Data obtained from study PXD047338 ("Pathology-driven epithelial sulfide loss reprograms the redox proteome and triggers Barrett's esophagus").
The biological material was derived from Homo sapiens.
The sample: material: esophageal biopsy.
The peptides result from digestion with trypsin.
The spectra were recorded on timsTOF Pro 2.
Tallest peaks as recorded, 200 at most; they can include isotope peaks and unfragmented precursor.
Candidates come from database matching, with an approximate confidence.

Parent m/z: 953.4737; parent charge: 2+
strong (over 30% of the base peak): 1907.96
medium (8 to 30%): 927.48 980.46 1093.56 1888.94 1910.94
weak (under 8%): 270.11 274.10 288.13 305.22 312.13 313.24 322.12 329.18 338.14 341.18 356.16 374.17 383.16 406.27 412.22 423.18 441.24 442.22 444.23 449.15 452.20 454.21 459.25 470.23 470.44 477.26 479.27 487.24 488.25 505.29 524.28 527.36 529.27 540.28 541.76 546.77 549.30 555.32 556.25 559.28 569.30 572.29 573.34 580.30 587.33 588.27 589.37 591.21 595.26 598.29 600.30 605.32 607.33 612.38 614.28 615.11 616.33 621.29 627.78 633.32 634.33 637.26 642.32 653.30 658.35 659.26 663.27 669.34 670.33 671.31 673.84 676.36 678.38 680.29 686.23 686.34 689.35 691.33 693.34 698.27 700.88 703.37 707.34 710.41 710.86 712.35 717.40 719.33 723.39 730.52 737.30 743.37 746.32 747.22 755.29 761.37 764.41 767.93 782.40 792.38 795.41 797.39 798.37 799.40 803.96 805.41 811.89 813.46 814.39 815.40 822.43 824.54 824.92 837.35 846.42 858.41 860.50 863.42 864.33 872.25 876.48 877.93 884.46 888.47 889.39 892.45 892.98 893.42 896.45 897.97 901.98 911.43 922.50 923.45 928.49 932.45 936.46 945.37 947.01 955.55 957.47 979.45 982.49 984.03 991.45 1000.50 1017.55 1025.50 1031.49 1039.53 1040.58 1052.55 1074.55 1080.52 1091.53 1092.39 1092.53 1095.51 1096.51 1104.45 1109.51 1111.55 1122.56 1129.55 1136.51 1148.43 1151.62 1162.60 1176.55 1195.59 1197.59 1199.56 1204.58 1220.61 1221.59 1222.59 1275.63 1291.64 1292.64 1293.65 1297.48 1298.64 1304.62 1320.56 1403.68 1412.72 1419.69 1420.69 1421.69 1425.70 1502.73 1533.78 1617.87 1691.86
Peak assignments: 356.16 (b4-H2O), 374.17 (b4), 459.25 (y5-H2O), 470.23 (b5-NH3), 477.26 (y5), 487.24 (b5), 488.25 (b5 isotope), 546.77 (y12++), 587.33 (y7-H2O), 598.29 (b6-NH3), 605.32 (y7), 658.35 (y8-H2O), 676.36 (y8), 686.34 (b7), 797.39 (b8-NH3), 814.39 (b8), 892.45 (y10), 927.48 (b9), 979.45 (y11), 1074.55 (y12-H2O), 1220.61 (y13), 1291.64 (y14), 1292.64 (y14 isotope), 1419.69 (y15)
Likeliest peptide: QSASLQAQISTDAGAATSAK
Estimated confidence: 90%
Chemical formula: C77H132N24O32
Precursor mass error: -5.8 ppm
Explained intensity: 12%
Backbone bonds with an ion: 10 of 19
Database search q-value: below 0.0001
Protein: Keratin, type I cytoskeletal 24 (KRT24, Q2M2I5)
Position in protein: 339-358
Observed mass: 1904.933 Da
Stretches of unproven order: Q1-S4, T11-D12, G14-A15, A16-K20